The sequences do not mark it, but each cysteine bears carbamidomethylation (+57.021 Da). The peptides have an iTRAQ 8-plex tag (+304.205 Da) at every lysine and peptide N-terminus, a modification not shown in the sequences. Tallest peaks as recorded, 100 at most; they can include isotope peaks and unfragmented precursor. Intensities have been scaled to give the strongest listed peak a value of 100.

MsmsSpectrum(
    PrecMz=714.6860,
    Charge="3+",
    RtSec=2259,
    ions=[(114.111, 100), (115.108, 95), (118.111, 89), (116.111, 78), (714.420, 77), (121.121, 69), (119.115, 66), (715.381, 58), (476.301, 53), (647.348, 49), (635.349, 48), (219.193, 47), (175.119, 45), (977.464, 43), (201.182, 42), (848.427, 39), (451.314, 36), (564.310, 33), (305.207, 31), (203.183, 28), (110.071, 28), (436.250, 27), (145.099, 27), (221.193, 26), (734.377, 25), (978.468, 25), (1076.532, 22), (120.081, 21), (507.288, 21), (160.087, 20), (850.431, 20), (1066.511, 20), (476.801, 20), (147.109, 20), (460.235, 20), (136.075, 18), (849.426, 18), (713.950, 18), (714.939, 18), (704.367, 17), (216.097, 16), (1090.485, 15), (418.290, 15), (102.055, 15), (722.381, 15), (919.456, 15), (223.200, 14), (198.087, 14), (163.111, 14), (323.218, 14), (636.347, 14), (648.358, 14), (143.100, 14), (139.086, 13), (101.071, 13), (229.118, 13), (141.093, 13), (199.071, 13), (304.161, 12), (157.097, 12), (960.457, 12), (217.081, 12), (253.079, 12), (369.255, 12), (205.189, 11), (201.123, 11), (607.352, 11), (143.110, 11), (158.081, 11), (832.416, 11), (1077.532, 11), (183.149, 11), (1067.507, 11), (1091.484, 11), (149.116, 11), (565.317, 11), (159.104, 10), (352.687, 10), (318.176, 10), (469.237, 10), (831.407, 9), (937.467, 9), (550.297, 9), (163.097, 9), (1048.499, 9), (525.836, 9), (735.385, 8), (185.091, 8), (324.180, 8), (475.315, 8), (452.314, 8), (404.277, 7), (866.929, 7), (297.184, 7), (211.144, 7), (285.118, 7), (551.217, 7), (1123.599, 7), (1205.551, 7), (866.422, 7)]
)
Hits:
- MAGASQSEVENSPFVER (prob. 99%)
PTMs: only the fixed ones; Formula: C83[13C]7H144N25[15N]O32S; Theoretical neutral mass: 2141.0366 Da; Precursor error: -0.2 ppm; Share of listed intensity explained: 53%; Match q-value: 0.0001; Neutral mass: 2141.036 Da; Residues the ladder does not order: F14-V15
Peak identities:
- 175.119: y1
- 304.161: y2
- 550.297: y4
- 647.348: y5
- 324.180: y5^2+
- 734.377: y6
- 848.427: y7
- 977.464: y8
- 1076.532: y9
- 436.250: b1
- 507.288: b2
- 564.310: b3
- 635.349: b4
- 722.381: b5
- 850.431: b6
- 937.467: b7
- 1066.511: b8
- 831.407: y7-17
- 704.367: b5-18
- 832.416: b6-18
- 919.456: b7-18
- 1048.499: b8-18
- 607.352: a4
- 198.087: GAS-18 internal
- 216.097: GAS internal
- 101.071: imm(Q)
- 102.055: imm(E)
- 114.111: reporter
- 115.108: reporter
- 116.111: reporter
- 118.111: reporter
- 119.115: reporter
- 121.121: reporter
- 565.317: b3 iso1
- 636.347: b4 iso1
- 735.385: y6 iso1
- 849.426: y7 iso1
- 978.468: y8 iso1
- 1067.507: b8 iso1
- 1077.532: y9 iso1

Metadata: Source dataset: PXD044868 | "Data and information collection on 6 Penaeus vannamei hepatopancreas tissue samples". The sample comes from Penaeus vannamei. The protein sample was treated with trypsin for digestion. Recorded on Q Exactive HF.